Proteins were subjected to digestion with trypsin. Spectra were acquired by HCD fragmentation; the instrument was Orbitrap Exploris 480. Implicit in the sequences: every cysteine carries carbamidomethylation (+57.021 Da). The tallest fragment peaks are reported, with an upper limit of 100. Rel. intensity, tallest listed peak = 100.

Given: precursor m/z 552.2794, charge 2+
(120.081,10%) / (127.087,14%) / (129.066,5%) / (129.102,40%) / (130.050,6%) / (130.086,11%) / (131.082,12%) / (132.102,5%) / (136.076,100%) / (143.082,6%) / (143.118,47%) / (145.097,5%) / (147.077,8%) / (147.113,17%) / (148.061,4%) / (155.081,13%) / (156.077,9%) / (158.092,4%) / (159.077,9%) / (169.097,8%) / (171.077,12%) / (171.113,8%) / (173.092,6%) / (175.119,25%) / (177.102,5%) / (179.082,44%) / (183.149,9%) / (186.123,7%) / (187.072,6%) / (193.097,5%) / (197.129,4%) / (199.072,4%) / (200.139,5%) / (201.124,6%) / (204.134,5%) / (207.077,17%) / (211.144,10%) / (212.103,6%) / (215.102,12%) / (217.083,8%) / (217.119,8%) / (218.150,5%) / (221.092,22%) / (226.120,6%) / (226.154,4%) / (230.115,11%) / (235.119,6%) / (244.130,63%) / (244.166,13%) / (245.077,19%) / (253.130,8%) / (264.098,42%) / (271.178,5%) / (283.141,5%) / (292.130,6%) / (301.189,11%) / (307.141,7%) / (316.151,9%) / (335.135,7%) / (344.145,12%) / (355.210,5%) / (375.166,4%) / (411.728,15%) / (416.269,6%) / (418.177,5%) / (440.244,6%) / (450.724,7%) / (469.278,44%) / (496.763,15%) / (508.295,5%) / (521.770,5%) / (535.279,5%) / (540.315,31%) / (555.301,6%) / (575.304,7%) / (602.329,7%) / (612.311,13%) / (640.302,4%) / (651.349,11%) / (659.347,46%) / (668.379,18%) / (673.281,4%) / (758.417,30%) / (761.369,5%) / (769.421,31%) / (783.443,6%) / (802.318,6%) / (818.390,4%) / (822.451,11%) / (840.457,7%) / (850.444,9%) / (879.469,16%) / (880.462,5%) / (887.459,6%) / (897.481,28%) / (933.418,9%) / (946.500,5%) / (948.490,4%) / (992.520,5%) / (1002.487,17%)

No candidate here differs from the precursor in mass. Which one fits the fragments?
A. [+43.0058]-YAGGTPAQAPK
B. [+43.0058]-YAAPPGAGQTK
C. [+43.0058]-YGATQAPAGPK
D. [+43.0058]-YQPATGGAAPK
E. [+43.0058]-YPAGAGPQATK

C

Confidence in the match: high, 85%
Marked peaks: 129.102 = y1-H2O | 130.086 = y1-NH3 | 136.076 = immonium Y | 147.113 = y1 | 179.082 = a1 | 207.077 = b1 | 212.103 = internal GAT-H2O | 226.120 = internal PAG | 226.154 = y2-H2O | 230.115 = internal GAT | 244.166 = y2 | 264.098 = b2 | 301.189 = y3 | 307.141 = a3 | 335.135 = b3 | 411.728 = y9-H2O^2 | 418.177 = b4-H2O | 469.278 = y5 | 540.315 = y6 | 651.349 = y7-NH3 | 668.379 = y7 | 769.421 = y8 | 822.451 = y9-H2O | 840.457 = y9 | 879.469 = y10-H2O | 880.462 = y10-NH3 | 897.481 = y10